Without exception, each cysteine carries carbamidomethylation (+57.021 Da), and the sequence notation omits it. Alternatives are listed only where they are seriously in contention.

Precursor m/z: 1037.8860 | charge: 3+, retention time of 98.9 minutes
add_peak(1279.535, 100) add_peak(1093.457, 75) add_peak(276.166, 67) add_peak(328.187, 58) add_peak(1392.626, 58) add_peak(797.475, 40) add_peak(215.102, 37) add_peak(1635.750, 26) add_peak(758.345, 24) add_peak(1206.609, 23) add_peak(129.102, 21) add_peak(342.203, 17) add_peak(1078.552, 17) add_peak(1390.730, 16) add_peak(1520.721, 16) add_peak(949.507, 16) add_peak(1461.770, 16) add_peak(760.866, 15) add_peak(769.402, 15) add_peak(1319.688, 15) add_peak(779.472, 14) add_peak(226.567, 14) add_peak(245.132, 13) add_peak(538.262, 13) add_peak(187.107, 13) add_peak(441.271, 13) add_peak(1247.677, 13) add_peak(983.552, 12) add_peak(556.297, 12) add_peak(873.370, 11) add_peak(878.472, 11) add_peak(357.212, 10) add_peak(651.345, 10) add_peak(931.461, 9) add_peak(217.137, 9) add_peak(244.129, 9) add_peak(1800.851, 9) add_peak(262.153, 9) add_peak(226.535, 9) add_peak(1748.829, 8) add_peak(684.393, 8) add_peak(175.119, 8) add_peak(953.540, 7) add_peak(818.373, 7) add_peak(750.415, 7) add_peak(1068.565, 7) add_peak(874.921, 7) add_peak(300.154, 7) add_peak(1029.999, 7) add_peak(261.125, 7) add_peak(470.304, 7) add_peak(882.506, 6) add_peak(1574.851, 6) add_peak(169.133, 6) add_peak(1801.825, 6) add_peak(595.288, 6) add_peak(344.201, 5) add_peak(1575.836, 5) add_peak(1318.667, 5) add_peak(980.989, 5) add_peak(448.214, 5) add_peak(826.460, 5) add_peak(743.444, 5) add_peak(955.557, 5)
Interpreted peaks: 175.119 [y1]; 262.153 [y2]; 300.154 [b3]; 538.262 [y4]; 651.345 [y5]; 750.415 [y6]; 769.402 [b14++]; 878.472 [y7]; 882.506 [b8]; 949.507 [y8]; 953.540 [b9]; 1068.565 [b10]; 1078.552 [y9]; 1206.609 [y10]; 1319.688 [y11]; 1390.730 [y12]; 1461.770 [y13]; 1574.851 [y14]
Proposed peptides: {"IDAINKNIADINNQLAALQEAQVIFESR": "99%"}
Modified residues: none
Molecular formula: C135H223N39O45
Monoisotopic mass: 3110.6360 Da
Cleavages seen: 17 of 27
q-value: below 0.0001
Protein match: S-layer protein (Ferpe_1923, H9UEM9)
Protein's organism: Fervidobacterium pennivorans
Stretches of unproven order: I1-A3, I4-I8, I11-Q14, F25-E26

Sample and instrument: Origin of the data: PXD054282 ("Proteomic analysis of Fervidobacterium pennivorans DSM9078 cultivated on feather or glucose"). This sample is of Fervidobacterium pennivorans DSM 9078 origin. Recorded for this sample: strain: DSM 9078; genome: CP003260. Peptides were produced with trypsin as the protease. Acquisition instrument: Orbitrap Exploris 480.